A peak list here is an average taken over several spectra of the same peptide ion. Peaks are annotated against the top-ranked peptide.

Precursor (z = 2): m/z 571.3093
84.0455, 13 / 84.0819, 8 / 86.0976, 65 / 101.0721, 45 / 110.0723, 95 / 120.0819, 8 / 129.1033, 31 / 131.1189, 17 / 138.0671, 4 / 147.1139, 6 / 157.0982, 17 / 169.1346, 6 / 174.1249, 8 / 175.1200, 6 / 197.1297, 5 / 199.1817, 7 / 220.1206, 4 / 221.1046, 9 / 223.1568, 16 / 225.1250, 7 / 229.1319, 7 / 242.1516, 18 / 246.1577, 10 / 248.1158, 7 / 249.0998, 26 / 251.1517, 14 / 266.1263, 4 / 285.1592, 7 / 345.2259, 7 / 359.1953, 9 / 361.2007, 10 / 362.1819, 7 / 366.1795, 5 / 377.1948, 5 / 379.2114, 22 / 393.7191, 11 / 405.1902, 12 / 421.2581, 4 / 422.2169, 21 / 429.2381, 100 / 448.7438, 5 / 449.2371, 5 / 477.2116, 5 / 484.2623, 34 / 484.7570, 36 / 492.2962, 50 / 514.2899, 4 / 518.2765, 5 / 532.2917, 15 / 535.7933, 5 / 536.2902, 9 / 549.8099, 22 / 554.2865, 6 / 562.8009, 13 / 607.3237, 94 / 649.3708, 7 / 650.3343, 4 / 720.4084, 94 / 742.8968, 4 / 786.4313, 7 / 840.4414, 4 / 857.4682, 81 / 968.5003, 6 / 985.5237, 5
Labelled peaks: 246.1577 y2 +RA, 345.2259 y3 +V, 492.2962 y4 +F, 607.3237 y5 +D, 720.4084 y6 +I, 857.4682 y7 +H, 429.2381 y7 2+, 985.5237 y8 +Q, 157.0982 b1 +(carb)-L, 285.1592 b2 +Q, 422.2169 b3 +H, 650.3343 b5 +ID, 229.1319 y2-NH3, 840.4414 y7-NH3, 968.5003 y8-NH3, 484.2623 y8-H2O 2+, 484.7570 y8-NH3 2+, 405.1902 b3-NH3, 518.2765 b4-NH3, 129.1033 a1, 562.8009 precursor-NH3 2+, 223.1568 internal HI-CO, 251.1517 internal HI, 266.1263 internal QH, 366.1795 internal HID, 379.2114 internal QHI, 84.0455 imm. Q-NH3, 86.0976 imm. L/I, 101.0721 imm. Q, 110.0723 imm. H, 120.0819 imm. F
Putative peptide: (carb)-LQHIDFVRA - 99%
Formula: C51H80N16O14; Theoretical neutral mass: 1140.6040 Da; Matched intensity: 77%; Backbone bonds with an ion: 7 of 8

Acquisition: Sample from Escherichia coli. The data were collected using HCD fragmentation.